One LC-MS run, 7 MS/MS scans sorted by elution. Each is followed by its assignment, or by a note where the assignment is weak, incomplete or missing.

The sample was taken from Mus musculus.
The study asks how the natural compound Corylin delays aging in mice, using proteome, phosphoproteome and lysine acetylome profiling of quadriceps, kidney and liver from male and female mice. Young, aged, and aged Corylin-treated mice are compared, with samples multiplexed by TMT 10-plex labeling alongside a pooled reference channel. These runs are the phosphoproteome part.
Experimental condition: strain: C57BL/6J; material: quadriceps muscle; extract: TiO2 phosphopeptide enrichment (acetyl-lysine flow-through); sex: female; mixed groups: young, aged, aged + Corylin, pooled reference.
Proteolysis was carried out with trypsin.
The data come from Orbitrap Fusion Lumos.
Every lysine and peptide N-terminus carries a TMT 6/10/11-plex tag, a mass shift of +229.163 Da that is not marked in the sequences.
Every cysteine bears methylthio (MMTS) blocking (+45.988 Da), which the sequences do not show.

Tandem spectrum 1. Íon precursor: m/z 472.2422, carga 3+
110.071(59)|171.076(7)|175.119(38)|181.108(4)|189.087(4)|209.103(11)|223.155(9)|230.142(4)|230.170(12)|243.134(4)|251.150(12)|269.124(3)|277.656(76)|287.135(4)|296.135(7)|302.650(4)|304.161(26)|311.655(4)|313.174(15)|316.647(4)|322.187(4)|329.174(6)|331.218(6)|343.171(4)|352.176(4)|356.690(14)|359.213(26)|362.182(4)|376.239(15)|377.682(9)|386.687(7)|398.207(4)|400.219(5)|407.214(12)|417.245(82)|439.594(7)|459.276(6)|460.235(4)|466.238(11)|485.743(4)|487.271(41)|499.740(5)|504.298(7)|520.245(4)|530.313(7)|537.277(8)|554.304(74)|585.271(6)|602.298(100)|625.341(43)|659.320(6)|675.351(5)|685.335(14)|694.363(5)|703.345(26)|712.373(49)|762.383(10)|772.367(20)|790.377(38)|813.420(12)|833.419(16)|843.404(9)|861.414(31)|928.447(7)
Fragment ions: y1 +R (175.12) | y2 +E (304.16) | y3 +L (417.25) | y4 +H (554.30) | y4 2+ (277.66) | y5 +A (625.34) | y5 2+ (313.17) | y6 +S (712.37) | y6 2+ (356.69) | y7 +T (813.42) | y7 2+ (407.21) | y8 +D (928.45) | b1 +E (359.21) | b2 +Q (487.27) | b3 +D (602.30) | b4 +T (703.35) | b5 +S (790.38) | b6 +A (861.41) | b7 2+ +H (499.74) | y2-NH3 (287.14) | y3-NH3 (400.22) | y4-NH3 (537.28) | y6-H2O (694.36) | y7-H2O 2+ (398.21) | y9-NH3 2+ (520.25) | b3-NH3 (585.27) | b4-H2O (685.34) | b5-H2O (772.37) | b6-H2O (843.40) | a1 (331.22) | a2 (459.28) | a4 (675.35) | a5 (762.38) | a6 (833.42) | p-H2O 3+ (466.24) | internal TS-H2O (171.08) | internal AH-CO (181.11) | internal TS (189.09) | internal AH (209.10) | internal HL-CO (223.16) | internal LE (243.13) | internal HL (251.15) | internal SAH (296.14) | internal AHL (322.19) | imm(H) (110.07) | whole tag (230.17)
Top candidate: EQDTSAHLER - 99%
Calculated monoisotopic mass: 1413.7051 Da
Error: -0.2 ppm
Matched intensity: 91%
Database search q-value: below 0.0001

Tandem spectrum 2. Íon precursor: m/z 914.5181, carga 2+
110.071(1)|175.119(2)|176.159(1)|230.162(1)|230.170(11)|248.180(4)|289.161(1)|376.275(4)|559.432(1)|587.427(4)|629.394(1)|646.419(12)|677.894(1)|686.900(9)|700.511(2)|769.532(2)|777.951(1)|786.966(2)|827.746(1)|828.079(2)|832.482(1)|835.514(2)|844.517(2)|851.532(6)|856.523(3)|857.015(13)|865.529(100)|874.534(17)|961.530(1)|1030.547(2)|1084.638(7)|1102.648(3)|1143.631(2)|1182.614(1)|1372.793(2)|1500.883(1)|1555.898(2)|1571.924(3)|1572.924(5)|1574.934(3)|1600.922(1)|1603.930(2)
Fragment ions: y1 +K (376.28) | y3 +NR (646.42) | y5 +AD (832.48) | y6 +E (961.53) | b1 +K (587.43) | b2 +L (700.51) | b6 (1182.61) | y3-NH3 (629.39) | y7-H3PO4 (1030.55) | y8-H3PO4 (1143.63) | b3-H3PO4 (769.53) | b6-H3PO4 (1084.64) | b8-H3PO4 2+ (677.89) | a1 (559.43) | p-H3PO4 2+ (865.53) | whole tag (230.17)
Top candidate: KLS[Phospho]EADNRK - 99%
Calculated monoisotopic mass: 1827.0224 Da
Error: -0.4 ppm
Matched intensity: 63%
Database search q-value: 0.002
From protein: Translocon-associated protein subunit gamma (Ssr3, Q9DCF9)

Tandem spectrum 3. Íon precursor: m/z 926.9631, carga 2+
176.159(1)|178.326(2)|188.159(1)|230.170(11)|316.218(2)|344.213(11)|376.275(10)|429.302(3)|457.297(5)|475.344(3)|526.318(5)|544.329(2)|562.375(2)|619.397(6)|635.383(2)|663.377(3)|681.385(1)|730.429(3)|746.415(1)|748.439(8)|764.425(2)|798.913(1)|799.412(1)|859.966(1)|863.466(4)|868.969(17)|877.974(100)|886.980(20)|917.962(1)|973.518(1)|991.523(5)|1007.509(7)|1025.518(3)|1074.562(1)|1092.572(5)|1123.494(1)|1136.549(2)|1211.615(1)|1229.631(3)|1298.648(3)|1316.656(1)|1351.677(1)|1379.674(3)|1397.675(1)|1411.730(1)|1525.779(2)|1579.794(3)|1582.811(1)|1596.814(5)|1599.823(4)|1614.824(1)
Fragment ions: y1 +K (376.28) | y2 +V (475.34) | y3 +S (562.38) | y4 +G (619.40) | y5 +E (748.44) | y6 +D (863.47) | y7 +Q (991.52) | b1 +N (344.21) | b2 +L (457.30) | b3 +S (544.33) | b4 +H (681.39) | y5-H2O (730.43) | y7-H2O (973.52) | y8-H3PO4 (1074.56) | y9-H3PO4 (1211.62) | y10-H3PO4 (1298.65) | y11-H3PO4 (1411.73) | b3-H2O (526.32) | b4-H2O (663.38) | b5-H3PO4 (764.43) | b7-H3PO4 (1007.51) | b8-H3PO4 (1136.55) | b11-H3PO4 (1379.67) | a1 (316.22) | a2 (429.30) | p-H3PO4 2+ (877.97) | p-H2O 2+ (917.96) | whole tag (230.17)
Top candidate: NLSHT[Phospho]QDEGSVK - 50% or NLS[Phospho]HTQDEGSVK - 50%
From protein: Uveal autoantigen with coiled-coil domains and ankyrin repeats (Uaca, Q8CGB3)

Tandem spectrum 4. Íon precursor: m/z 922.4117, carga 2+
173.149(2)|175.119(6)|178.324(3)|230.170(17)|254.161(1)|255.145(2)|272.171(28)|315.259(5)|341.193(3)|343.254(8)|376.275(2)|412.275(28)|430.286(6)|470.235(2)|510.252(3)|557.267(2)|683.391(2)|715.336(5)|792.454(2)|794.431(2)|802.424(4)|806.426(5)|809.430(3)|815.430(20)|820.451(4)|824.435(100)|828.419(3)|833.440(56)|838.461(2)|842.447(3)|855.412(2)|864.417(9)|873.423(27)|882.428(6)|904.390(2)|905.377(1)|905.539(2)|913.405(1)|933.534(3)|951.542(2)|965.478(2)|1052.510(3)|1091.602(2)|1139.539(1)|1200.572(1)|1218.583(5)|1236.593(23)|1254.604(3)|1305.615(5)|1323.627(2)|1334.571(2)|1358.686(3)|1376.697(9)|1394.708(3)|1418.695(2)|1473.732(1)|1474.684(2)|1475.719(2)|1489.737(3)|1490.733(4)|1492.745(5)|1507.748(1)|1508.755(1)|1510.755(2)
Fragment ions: y1 +R (175.12) | y2 +P (272.17) | y12 (1334.57) | b1 +L (343.25) | b2 +S[Phospho] (510.25) | y2-H2O (254.16) | y2-NH3 (255.15) | y3-H3PO4 (341.19) | y4-H3PO4 (470.24) | y5-H3PO4 (557.27) | y7-H3PO4 (715.34) | y8-H3PO4 (828.42) | y9-H3PO4 (965.48) | y10-H3PO4 (1052.51) | y11-H3PO4 (1139.54) | y12-H3PO4 (1236.59) | b2-H3PO4 (412.28) | b5-H3PO4 (683.39) | b6-H3PO4 (820.45) | b7-H3PO4 (933.53) | b9-H3PO4 (1091.60) | b12-H3PO4 (1474.68) | a1 (315.26) | p-H3PO4 2+ (873.42) | p-H2O 2+ (913.41) | whole tag (230.17)
Top candidate: LS[Phospho]PSSHIGTSES[Phospho]PR - 98%
Calculated monoisotopic mass: 1842.8117 Da
Error: -1.6 ppm
Matched intensity: 39%
From protein: Proline rich 33 (Prr33, A0A571BD03)

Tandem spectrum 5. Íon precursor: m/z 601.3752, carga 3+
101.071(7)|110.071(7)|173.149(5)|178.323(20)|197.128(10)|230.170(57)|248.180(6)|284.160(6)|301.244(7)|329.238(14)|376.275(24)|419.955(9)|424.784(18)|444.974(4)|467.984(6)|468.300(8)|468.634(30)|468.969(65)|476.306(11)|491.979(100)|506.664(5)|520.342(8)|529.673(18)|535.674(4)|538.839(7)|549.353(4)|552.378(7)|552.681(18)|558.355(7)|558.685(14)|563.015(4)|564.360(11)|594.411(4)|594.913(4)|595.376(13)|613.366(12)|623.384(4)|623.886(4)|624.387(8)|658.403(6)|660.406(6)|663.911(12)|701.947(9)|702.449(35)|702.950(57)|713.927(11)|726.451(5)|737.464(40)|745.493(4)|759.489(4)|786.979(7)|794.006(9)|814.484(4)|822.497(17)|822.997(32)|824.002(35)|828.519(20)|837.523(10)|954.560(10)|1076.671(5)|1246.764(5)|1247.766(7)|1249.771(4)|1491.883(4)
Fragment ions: y1 +K (376.28) | y3 2+ +KD (424.78) | y5 +LD (1076.67) | y5 2+ (538.84) | y6 2+ +I (595.38) | y7 2+ +H (663.91) | b1 +V (329.24) | b2 +F (476.31) | b3 +H (613.37) | b4 +I (726.45) | b6 +LD (954.56) | b8 2+ +KD (713.93) | a1 (301.24) | imm(H) (110.07) | whole tag (230.17)
Top candidate: VFHILDKDK - 99%
Calculated monoisotopic mass: 1801.1070 Da
Error: -1.8 ppm
Matched intensity: 23%
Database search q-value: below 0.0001
From protein: Parvalbumin alpha (Pvalb, P32848)

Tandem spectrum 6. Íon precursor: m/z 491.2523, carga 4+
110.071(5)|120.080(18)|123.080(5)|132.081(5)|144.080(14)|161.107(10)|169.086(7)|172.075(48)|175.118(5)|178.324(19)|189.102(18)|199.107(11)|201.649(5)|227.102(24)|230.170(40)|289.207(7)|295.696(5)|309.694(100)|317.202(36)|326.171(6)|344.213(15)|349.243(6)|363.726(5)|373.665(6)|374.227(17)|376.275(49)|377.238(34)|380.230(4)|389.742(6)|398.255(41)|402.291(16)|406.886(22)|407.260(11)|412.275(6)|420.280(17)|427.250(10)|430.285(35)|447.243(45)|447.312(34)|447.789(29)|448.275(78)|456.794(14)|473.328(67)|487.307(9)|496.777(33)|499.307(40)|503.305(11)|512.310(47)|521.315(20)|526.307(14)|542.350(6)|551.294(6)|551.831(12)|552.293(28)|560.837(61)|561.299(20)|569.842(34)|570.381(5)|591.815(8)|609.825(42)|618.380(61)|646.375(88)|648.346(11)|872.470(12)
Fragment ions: y1 +K (376.28) | y2 +P (473.33) | y5 2+ +PRS[Phospho] (447.24) | y6 2+ +V (496.78) | y7 2+ +E (561.30) | y8 2+ +P (609.83) | y8 3+ (406.89) | b1 +S (317.20) | b2 +I (430.29) | y3-H3PO4 (542.35) | y5-H3PO4 2+ (398.26) | y6-H3PO4 2+ (447.79) | y7-H3PO4 2+ (512.31) | y7-H2O 2+ (552.29) | y8-H3PO4 2+ (560.84) | b2-H2O (412.28) | b3-H3PO4 (499.31) | b4-H3PO4 (646.38) | b6-H3PO4 (872.47) | a1 (289.21) | a2 (402.29) | internal PE-CO (199.11) | internal PE (227.10) | internal PEV (326.17) | imm(F) (120.08) | whole tag (230.17)
Top candidate: SIS[Phospho]FPEVPRS[Phospho]PK - 99%
Calculated monoisotopic mass: 1960.9830 Da
Error: -1.5 ppm
Matched intensity: 54%
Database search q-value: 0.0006
From protein: Supervillin (Svil, Q8K4L3)

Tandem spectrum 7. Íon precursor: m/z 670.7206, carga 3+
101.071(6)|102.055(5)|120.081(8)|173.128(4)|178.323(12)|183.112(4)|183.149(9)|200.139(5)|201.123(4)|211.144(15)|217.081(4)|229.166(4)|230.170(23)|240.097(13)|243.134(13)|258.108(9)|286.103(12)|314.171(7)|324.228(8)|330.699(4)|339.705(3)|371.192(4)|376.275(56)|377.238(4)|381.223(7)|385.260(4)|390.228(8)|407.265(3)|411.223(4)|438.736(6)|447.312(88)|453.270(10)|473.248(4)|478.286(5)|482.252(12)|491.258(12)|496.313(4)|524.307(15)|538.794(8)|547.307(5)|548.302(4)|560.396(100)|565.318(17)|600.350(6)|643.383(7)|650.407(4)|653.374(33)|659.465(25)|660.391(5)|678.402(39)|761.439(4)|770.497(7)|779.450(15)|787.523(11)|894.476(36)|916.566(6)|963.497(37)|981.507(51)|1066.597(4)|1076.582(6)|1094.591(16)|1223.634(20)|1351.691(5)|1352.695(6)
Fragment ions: y1 +K (376.28) | y2 +A (447.31) | y3 +L (560.40) | y4 +V (659.47) | y5 +Q (787.52) | y6 +E (916.57) | b1 +F (377.24) | b2 +T (478.29) | b3 +S (565.32) | b4 +I (678.40) | b5 +T (779.45) | b6 +D (894.48) | b7 +S (981.51) | b8 +L (1094.59) | b9 +E (1223.63) | b10 +Q (1351.69) | y5-NH3 (770.50) | b3-H2O (547.31) | b4-H2O (660.39) | b5-H2O (761.44) | b7-H2O (963.50) | b8-H2O (1076.58) | a4 (650.41) | a8 (1066.60) | internal SI-CO (173.13) | internal SI-H2O (183.11) | internal SI (201.12) | internal TD (217.08) | internal EQ-H2O (240.10) | internal LE (243.13) | internal EQ (258.11) | internal LEQ (371.19) | imm(Q) (101.07) | imm(E) (102.06) | imm(F) (120.08) | whole tag (230.17) | b10 isotope (1352.70)
Top candidate: FTSITDSLEQVLAK - 99%
Calculated monoisotopic mass: 2009.1451 Da
Error: -2.5 ppm
Matched intensity: 75%
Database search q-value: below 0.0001
From protein: Nebulin (Neb, A0A571BF58)